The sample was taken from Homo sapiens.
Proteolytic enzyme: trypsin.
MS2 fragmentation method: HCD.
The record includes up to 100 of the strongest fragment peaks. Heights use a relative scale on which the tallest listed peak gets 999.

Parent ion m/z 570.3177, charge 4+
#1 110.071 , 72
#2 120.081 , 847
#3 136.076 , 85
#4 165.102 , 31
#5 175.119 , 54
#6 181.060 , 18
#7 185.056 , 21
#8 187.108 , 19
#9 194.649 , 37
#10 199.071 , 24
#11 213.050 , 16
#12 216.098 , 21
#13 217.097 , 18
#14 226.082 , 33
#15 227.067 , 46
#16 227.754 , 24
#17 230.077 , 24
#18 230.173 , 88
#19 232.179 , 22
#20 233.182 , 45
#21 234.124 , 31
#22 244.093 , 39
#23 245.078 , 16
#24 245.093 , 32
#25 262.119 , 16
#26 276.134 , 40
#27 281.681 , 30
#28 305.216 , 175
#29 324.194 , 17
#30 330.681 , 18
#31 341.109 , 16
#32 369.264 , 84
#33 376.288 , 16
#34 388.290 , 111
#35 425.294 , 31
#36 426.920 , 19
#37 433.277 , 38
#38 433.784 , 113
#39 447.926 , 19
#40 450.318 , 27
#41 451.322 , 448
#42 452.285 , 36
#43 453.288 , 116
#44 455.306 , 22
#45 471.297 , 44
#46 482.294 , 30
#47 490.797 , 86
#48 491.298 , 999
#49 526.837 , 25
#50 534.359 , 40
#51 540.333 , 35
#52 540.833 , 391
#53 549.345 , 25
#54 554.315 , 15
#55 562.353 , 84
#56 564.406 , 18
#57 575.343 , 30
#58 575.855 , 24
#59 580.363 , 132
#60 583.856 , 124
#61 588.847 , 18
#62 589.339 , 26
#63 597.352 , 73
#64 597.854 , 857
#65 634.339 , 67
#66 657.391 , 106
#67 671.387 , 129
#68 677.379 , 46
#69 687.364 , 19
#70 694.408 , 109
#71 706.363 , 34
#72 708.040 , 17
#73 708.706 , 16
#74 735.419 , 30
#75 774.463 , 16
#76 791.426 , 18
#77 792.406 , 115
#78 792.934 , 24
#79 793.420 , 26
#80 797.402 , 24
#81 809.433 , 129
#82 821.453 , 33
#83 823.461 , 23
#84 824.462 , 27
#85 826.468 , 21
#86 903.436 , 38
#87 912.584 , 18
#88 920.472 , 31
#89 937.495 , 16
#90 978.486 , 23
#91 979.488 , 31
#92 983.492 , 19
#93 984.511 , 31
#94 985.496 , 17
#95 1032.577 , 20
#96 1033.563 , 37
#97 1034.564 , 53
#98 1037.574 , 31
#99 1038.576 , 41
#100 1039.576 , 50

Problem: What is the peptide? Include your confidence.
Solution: (tmtpro)-K(tmtpro)EDVNFQDNEK(tmtpro), probability 0.99

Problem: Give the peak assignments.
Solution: 120.08 -> immonium F, 216.10 -> internal QD-CO, 227.07 -> internal ED-H2O, 230.08 -> internal DN, 234.12 -> internal NF-CO, 244.09 -> internal QD, 245.08 -> internal ED, 262.12 -> internal NF, 276.13 -> internal FQ, 281.68 -> y2-H2O++, 305.22 -> intact tag, 369.26 -> b1++, 433.78 -> b2++, 451.32 -> y1+, 482.29 -> b3-H2O++, 491.30 -> b3++, 540.83 -> b4++, 562.35 -> y2-H2O+, 580.36 -> y2+, 588.85 -> b5-H2O++, 589.34 -> b5-NH3++, 597.85 -> b5++, 671.39 -> b6++, 677.38 -> y3-NH3+, 694.41 -> y3+, 735.42 -> b7++, 791.43 -> y4-H2O+, 792.41 -> y4-NH3+, 792.93 -> b8++, 809.43 -> y4+, 920.47 -> y5-NH3+, 937.50 -> y5+

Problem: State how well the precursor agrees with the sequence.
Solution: The m/z calculates to 570.3178, so the error is -0.2 ppm.

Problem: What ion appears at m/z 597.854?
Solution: m/z 597.854 = b5++; the first 5 residues (KEDVN), charge 2+.

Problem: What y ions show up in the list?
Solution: y1, y2, y3, y4 and y5.